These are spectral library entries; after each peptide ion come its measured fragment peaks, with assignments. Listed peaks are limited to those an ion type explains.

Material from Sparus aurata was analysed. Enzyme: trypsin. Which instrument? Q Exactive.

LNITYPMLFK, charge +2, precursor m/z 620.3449
Mz = 86.097 | rel = 100 | ann = L/I immonium
Mz = 87.055 | rel = 5 | ann = N immonium
Mz = 104.053 | rel = 7 | ann = M immonium
Mz = 120.080 | rel = 21 | ann = F immonium
Mz = 129.102 | rel = 16 | ann = y1-H2O
Mz = 130.086 | rel = 7 | ann = y1-NH3
Mz = 136.075 | rel = 13 | ann = Y immonium
Mz = 147.112 | rel = 10 | ann = y1
Mz = 187.143 | rel = 3 | ann = internal-IT-CO
Mz = 197.128 | rel = 3 | ann = internal-IT-H2O
Mz = 200.138 | rel = 18 | ann = a2
Mz = 201.104 | rel = 3 | ann = internal-PM-CO
Mz = 211.106 | rel = 13 | ann = b2-NH3
Mz = 215.138 | rel = 7 | ann = internal-IT
Mz = 228.133 | rel = 57 | ann = b2
Mz = 229.099 | rel = 11 | ann = internal-PM
Mz = 237.122 | rel = 2 | ann = internal-TY-CO
Mz = 265.117 | rel = 2 | ann = internal-TY
Mz = 294.180 | rel = 9 | ann = y2
Mz = 341.216 | rel = 3 | ann = b3
Mz = 342.183 | rel = 11 | ann = internal-PML
Mz = 407.262 | rel = 8 | ann = y3
Mz = 424.252 | rel = 2 | ann = b4-H2O
Mz = 425.237 | rel = 4 | ann = b4-NH3
Mz = 489.250 | rel = 5 | ann = internal-PMLF
Mz = 505.246 | rel = 3 | ann = internal-YPML
Mz = 538.302 | rel = 2 | ann = y4
Mz = 635.355 | rel = 30 | ann = y5
Mz = 798.417 | rel = 12 | ann = y6
Mz = 899.464 | rel = 16 | ann = y7
Mz = 1012.548 | rel = 7 | ann = y8
ID confidence: very high

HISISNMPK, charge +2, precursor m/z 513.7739
Mz = 84.081 | rel = 20 | ann = K-NH3 immonium
Mz = 86.097 | rel = 68 | ann = L/I immonium
Mz = 87.055 | rel = 4 | ann = N immonium
Mz = 104.053 | rel = 13 | ann = M immonium
Mz = 110.071 | rel = 100 | ann = H immonium
Mz = 129.102 | rel = 27 | ann = y1-H2O
Mz = 130.086 | rel = 9 | ann = y1-NH3
Mz = 147.112 | rel = 22 | ann = y1
Mz = 173.128 | rel = 4 | ann = internal-IS-CO
Mz = 201.122 | rel = 5 | ann = internal-IS
Mz = 223.154 | rel = 96 | ann = a2
Mz = 226.154 | rel = 11 | ann = y2-H2O
Mz = 244.164 | rel = 65 | ann = y2
Mz = 251.149 | rel = 44 | ann = b2
Mz = 338.180 | rel = 4 | ann = b3
Mz = 375.204 | rel = 7 | ann = y3
Mz = 402.197 | rel = 6 | ann = internal-SISN
Mz = 576.277 | rel = 6 | ann = y5
Mz = 634.329 | rel = 5 | ann = b6-H2O
Mz = 652.336 | rel = 10 | ann = b6
Mz = 776.392 | rel = 32 | ann = y7
Mz = 783.376 | rel = 6 | ann = b7
Mz = 889.475 | rel = 9 | ann = y8
ID confidence: very high

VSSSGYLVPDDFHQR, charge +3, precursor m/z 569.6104
Mz = 120.080 | rel = 33 | ann = F immonium
Mz = 136.075 | rel = 44 | ann = Y immonium
Mz = 159.112 | rel = 21 | ann = a2
Mz = 169.096 | rel = 40 | ann = b2-H2O
Mz = 175.118 | rel = 37 | ann = y1
Mz = 187.107 | rel = 17 | ann = b2
Mz = 308.123 | rel = 11 | ann = internal-SGY
Mz = 334.174 | rel = 9 | ann = internal-GYL
Mz = 421.205 | rel = 10 | ann = internal-SGYL
Mz = 457.707 | rel = 38 | ann = y7++
Mz = 587.303 | rel = 16 | ann = y4
Mz = 702.329 | rel = 14 | ann = y5
Mz = 817.356 | rel = 11 | ann = y6
Mz = 914.406 | rel = 100 | ann = y7
ID confidence: very high

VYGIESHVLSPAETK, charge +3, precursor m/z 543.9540
Mz = 129.102 | rel = 31 | ann = y1-H2O
Mz = 130.086 | rel = 14 | ann = y1-NH3
Mz = 136.075 | rel = 100 | ann = Y immonium
Mz = 143.117 | rel = 16 | ann = internal-GI-CO
Mz = 147.112 | rel = 24 | ann = y1
Mz = 169.096 | rel = 4 | ann = internal-PA
Mz = 171.112 | rel = 12 | ann = internal-GI
Mz = 173.128 | rel = 4 | ann = internal-LS-CO
Mz = 185.091 | rel = 5 | ann = internal-SP
Mz = 201.123 | rel = 5 | ann = internal-LS
Mz = 221.091 | rel = 5 | ann = internal-YG
Mz = 225.097 | rel = 6 | ann = internal-SH
Mz = 230.149 | rel = 5 | ann = y2-H2O
Mz = 235.143 | rel = 54 | ann = a2
Mz = 248.159 | rel = 26 | ann = y2
Mz = 263.138 | rel = 8 | ann = b2
Mz = 298.139 | rel = 6 | ann = internal-PAE
Mz = 320.159 | rel = 4 | ann = b3
Mz = 354.140 | rel = 4 | ann = internal-ESH
Mz = 359.191 | rel = 4 | ann = y3-H2O
Mz = 491.269 | rel = 7 | ann = y9++
Mz = 534.786 | rel = 7 | ann = y10++
Mz = 632.323 | rel = 16 | ann = y6
Mz = 684.357 | rel = 22 | ann = y13++
Mz = 745.404 | rel = 23 | ann = y7
Mz = 765.890 | rel = 9 | ann = y14++
Mz = 766.392 | rel = 12 | ann = y14++ M+1
Mz = 786.379 | rel = 5 | ann = b7
Mz = 844.473 | rel = 14 | ann = y8
Mz = 981.531 | rel = 7 | ann = y9
Mz = 1068.566 | rel = 6 | ann = y10
ID confidence: very high

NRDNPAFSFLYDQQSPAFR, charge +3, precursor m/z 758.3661
Mz = 175.118 | rel = 95 | ann = y1
Mz = 442.702 | rel = 25 | ann = b8-H2O++
Mz = 490.275 | rel = 76 | ann = y4
Mz = 500.217 | rel = 43 | ann = b4
Mz = 577.306 | rel = 80 | ann = y5
Mz = 668.306 | rel = 66 | ann = b6
Mz = 705.364 | rel = 50 | ann = y6
Mz = 815.375 | rel = 37 | ann = b7
Mz = 816.393 | rel = 29 | ann = y7-NH3
Mz = 833.423 | rel = 62 | ann = y7
Mz = 884.395 | rel = 48 | ann = b8-H2O
Mz = 902.408 | rel = 45 | ann = b8
Mz = 948.450 | rel = 79 | ann = y8
Mz = 1021.476 | rel = 31 | ann = a9
Mz = 1049.472 | rel = 76 | ann = b9
Mz = 1111.511 | rel = 100 | ann = y9
Mz = 1134.566 | rel = 35 | ann = a10
Mz = 1162.559 | rel = 66 | ann = b10
Mz = 1224.598 | rel = 31 | ann = y10
Mz = 1441.657 | rel = 26 | ann = y12-NH3
ID confidence: very high

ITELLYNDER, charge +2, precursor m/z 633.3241
Mz = 102.055 | rel = 41 | ann = E immonium
Mz = 112.087 | rel = 12 | ann = R-NH3 immonium
Mz = 136.075 | rel = 100 | ann = Y immonium
Mz = 175.118 | rel = 73 | ann = y1
Mz = 187.143 | rel = 45 | ann = a2
Mz = 197.127 | rel = 68 | ann = b2-H2O
Mz = 215.138 | rel = 55 | ann = b2
Mz = 304.160 | rel = 65 | ann = y2
Mz = 326.169 | rel = 44 | ann = b3-H2O
Mz = 344.179 | rel = 49 | ann = b3
Mz = 457.264 | rel = 14 | ann = b4
Mz = 533.228 | rel = 26 | ann = y4
Mz = 696.290 | rel = 83 | ann = y5
Mz = 809.374 | rel = 74 | ann = y6
Mz = 922.456 | rel = 48 | ann = y7
Mz = 1051.500 | rel = 52 | ann = y8
Mz = 1152.546 | rel = 21 | ann = y9
ID confidence: very high